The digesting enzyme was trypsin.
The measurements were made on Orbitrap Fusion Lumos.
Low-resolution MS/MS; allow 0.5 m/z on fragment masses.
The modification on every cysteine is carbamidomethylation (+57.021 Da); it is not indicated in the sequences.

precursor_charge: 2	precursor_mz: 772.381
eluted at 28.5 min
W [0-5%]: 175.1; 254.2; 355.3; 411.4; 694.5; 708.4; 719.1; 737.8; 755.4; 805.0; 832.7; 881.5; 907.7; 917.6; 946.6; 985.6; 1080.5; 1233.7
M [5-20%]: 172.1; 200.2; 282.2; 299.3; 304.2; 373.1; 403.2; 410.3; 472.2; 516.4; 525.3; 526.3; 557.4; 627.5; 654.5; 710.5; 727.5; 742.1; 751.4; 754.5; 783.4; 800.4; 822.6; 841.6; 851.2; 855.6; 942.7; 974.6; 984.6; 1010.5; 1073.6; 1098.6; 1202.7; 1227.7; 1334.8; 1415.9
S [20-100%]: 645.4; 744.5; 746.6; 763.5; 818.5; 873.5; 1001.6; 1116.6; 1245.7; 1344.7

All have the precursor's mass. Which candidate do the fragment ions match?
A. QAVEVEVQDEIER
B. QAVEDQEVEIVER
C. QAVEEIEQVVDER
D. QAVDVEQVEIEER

B fits best. Matches (b and y ions) = 10 for A, 17 for B, 11 for C and 9 for D.

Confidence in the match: 99%
Peak identities: 175.1 -> y1+ | 304.2 -> y2+ | 403.2 -> y3+ | 516.4 -> y4+ | 645.4 -> y5+ | 744.5 -> y6+ | 873.5 -> y7+ | 1001.6 -> y8+ | 1116.6 -> y9+ | 1245.7 -> y10+ | 1344.7 -> y11+ | 1415.9 -> y12+ | 708.4 -> y12++ | 200.2 -> b2+ | 299.3 -> b3+ | 800.4 -> b7+ | 627.5 -> y5-H2O+ | 727.5 -> y6-NH3+ | 855.6 -> y7-H2O+ | 984.6 -> y8-NH3+ | 1098.6 -> y9-H2O+ | 1227.7 -> y10-H2O+ | 282.2 -> b3-NH3+ | 410.3 -> b4-H2O+ | 525.3 -> b5-H2O+ | 654.5 -> b6-NH3+ | 783.4 -> b7-NH3+ | 881.5 -> b8-H2O+ | 1010.5 -> b9-H2O+ | 172.1 -> a2+ | 763.5 -> p-H2O++ | 985.6 -> y8-NH3+ M+1